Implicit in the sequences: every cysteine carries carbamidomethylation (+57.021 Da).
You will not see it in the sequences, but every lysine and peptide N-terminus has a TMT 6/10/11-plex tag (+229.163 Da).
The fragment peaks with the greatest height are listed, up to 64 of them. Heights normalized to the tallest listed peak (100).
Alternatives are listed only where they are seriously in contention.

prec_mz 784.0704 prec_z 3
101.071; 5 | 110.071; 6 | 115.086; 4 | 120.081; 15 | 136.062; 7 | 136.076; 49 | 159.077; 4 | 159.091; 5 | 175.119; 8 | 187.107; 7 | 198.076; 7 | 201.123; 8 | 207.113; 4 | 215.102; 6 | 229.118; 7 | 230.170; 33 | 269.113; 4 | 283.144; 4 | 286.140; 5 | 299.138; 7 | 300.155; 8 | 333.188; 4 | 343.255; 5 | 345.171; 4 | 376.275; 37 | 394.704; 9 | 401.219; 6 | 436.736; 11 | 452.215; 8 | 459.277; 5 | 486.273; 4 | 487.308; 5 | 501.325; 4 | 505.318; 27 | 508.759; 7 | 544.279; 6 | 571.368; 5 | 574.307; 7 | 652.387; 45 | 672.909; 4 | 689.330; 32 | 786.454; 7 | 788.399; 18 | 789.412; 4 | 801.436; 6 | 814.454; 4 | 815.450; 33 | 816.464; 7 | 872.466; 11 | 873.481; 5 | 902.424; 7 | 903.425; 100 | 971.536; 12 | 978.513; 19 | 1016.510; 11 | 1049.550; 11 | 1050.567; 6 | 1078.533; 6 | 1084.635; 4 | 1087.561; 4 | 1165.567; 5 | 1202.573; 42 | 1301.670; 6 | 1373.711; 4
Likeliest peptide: TQDDVDIADVAYYFEK [near certain]
Mods: only the fixed ones; Calculated mass: 2349.1782 Da; Error: +4.7 ppm; Explained intensity: 70%; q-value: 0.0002; Protein: Epithelial cell adhesion molecule (Epcam, O55159); Protein's organism: Rattus norvegicus; Neutral mass: 2349.189 Da
Labelled peaks: 903.425 b6, 136.076 Y immonium, 652.387 y3, 1202.573 b9, 376.275 y1, 230.170 intact tag, 815.450 y4, 689.330 b4, 505.318 y2, 978.513 y5, 788.399 b5, 120.081 F immonium, 1016.510 b7, 1049.550 y6, 300.155 internal DIA, 201.123 internal DI-CO, 574.307 b3, 229.118 internal DI, 187.107 internal DV-CO, 215.102 internal DV, 286.140 internal ADV, 459.277 b2, 101.071 Q immonium, 487.308 y2-H2O

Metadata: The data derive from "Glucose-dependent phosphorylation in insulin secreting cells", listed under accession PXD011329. The sample under study is from Rattus norvegicus. Sample details: strain: INS-1E; material: cell lysate; medium: Krebs-Ringer bicarbonate HEPES buffer; extract: TiO2 phosphopeptide-enriched; multiplexed conditions: high glucose 16.7 mM and low glucose 2.5 mM at 5, 30 and 60 min. Digestion protease: trypsin. The spectra were recorded on LTQ Orbitrap Elite.